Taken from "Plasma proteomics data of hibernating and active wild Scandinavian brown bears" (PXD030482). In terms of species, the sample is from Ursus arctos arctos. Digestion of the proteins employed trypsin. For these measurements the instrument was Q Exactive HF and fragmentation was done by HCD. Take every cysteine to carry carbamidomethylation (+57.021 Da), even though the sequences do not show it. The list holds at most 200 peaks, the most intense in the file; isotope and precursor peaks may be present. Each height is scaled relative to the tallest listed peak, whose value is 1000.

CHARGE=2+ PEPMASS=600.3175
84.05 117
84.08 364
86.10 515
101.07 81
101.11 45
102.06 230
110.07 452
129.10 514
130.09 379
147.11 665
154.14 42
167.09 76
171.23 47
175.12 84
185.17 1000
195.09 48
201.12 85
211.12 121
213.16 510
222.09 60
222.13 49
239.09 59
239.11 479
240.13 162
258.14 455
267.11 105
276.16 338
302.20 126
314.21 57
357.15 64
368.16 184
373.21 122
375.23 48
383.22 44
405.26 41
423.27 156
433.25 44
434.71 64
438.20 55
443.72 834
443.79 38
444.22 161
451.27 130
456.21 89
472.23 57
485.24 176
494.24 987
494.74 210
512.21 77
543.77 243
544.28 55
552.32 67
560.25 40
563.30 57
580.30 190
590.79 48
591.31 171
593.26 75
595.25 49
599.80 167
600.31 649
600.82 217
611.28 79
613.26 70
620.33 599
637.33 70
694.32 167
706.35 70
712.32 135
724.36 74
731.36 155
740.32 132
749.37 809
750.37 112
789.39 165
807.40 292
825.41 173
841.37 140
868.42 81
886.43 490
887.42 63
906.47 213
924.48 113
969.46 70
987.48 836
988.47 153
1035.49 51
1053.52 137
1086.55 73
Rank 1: LVTHEGSTVEK
Conf.: almost certain, 99%
Monoisotopic mass: 1198.6194 Da; Backbone bonds with an ion: 10 of 10
Ions assigned: 84.05 Imm-E-H2O; 84.08 Imm-K-NH3; 86.10 Imm-L/I; 101.11 Imm-K; 102.06 Imm-E; 110.07 Imm-H; 129.10 y1-H2O+; 130.09 y1-NH3+; 147.11 y1+; 185.17 a2+; 201.12 internal-VT; 211.12 internal-TH-CO; 213.16 b2+; 239.11 internal-TH; 258.14 y2-H2O+; 267.11 internal-HE; 276.16 y2+; 314.21 b3+; 368.16 internal-THE; 375.23 y3+; 423.27 a4+; 433.25 b4-H2O+; 434.71 y8-H2O++; 443.72 y8++; 444.22 y8++ 13C; 451.27 b4+; 485.24 y9-H2O++; 494.24 y9++; 494.74 y9++ 13C; 543.77 y10++; 544.28 y10++ 13C; 563.30 y5+; 580.30 b5+; 591.31 parent-H2O++; 620.33 y6+; 637.33 b6+; 706.35 b7-H2O+; 724.36 b7+; 731.36 y7-H2O+; 749.37 y7+; 750.37 y7+ 13C; 807.40 b8-H2O+; 825.41 b8+; 868.42 y8-H2O+; 886.43 y8+; 906.47 b9-H2O+; 924.48 b9+; 969.46 y9-H2O+; 987.48 y9+; 988.47 y9+ 13C; 1053.52 b10+